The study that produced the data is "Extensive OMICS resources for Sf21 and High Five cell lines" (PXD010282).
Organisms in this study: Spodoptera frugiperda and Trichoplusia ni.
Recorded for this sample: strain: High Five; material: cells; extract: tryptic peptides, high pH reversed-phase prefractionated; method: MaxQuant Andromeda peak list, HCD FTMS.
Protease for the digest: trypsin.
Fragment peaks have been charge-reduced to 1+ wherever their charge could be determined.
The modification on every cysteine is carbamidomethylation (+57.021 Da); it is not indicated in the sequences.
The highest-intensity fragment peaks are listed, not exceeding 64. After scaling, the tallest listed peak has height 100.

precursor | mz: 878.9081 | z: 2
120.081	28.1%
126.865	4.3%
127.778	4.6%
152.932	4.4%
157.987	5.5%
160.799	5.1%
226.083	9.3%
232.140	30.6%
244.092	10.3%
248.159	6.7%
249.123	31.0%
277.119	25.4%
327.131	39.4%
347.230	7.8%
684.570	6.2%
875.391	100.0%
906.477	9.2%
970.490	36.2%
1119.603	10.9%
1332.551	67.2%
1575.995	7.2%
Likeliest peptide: ENENSNVTFDM[+15.9949]LVTK [highly likely, 90%]
Chemical formula: C73H117N19O29S | Precursor error: +1.8 ppm | Explained intensity: 24% | Bond coverage: 4 of 14 | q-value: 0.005 | From protein: Enhancer of yellow 2 transcription factor (LOC113506967, A0A7E5WZJ0) | Protein positions: 48-62 | Organism: Trichoplusia ni | Observed mass: 1755.802 Da
Explained peaks:
F immonium	120.08
b2-H2O	226.08
b2	244.09
y2	248.16
y3	347.23
y8	970.49
y10-CH4SO	1119.60